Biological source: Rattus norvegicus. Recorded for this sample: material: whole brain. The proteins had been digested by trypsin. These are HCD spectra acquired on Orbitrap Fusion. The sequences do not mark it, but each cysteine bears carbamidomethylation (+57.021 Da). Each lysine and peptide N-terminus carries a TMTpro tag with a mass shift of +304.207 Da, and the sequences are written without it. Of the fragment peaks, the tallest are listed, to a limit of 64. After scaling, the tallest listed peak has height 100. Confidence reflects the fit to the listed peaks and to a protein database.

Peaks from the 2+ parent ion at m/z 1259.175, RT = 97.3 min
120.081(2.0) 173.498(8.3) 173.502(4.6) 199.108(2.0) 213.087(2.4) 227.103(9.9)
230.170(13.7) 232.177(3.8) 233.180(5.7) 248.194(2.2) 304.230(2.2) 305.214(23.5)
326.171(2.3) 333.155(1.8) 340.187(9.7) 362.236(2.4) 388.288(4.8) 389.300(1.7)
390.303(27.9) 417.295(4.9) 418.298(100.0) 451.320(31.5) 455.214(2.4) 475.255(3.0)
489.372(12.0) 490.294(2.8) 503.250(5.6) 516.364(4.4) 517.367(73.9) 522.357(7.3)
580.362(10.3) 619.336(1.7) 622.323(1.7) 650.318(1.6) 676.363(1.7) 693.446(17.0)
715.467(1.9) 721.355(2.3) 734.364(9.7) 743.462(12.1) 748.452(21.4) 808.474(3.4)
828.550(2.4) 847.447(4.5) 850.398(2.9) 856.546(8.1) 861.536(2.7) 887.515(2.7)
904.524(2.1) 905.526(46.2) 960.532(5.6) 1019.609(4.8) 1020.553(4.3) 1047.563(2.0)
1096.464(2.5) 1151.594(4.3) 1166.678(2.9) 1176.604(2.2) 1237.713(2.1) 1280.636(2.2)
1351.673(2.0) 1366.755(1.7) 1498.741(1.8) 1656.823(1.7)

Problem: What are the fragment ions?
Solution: 120.081 [imm F]; 199.108 [int. PE-CO]; 213.087 [int. DP]; 227.103 [int. PE]; 305.214 [whole tag]; 326.171 [int. VPE]; 340.187 [int. PEI]; 390.303 [a1]; 418.298 [b1]; 451.320 [y1]; 455.214 [int. PDLE]; 489.372 [a2]; 503.250 [int. PEIY]; 517.367 [b2]; 580.362 [y2]; 650.318 [int. PEIYF]; 693.446 [y3]; 715.467 [a4]; 721.355 [int. PEIYFA]; 743.462 [b4]; 808.474 [y4]; 828.550 [a5]; 856.546 [b5]; 887.515 [y5-H2O]; 905.526 [y5]; 1019.609 [b6]; 1020.553 [y6]; 1151.594 [y7]; 1166.678 [b7]; 1237.713 [b8]; 1280.636 [y8]; 1351.673 [y9]; 1366.755 [b9]; 1498.741 [y10]

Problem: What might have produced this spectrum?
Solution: LVPEIYFAEMDPDLEK - very strong

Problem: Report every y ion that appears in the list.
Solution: y1, y2, y3, y4, y5, y6, y7, y8, y9 and y10.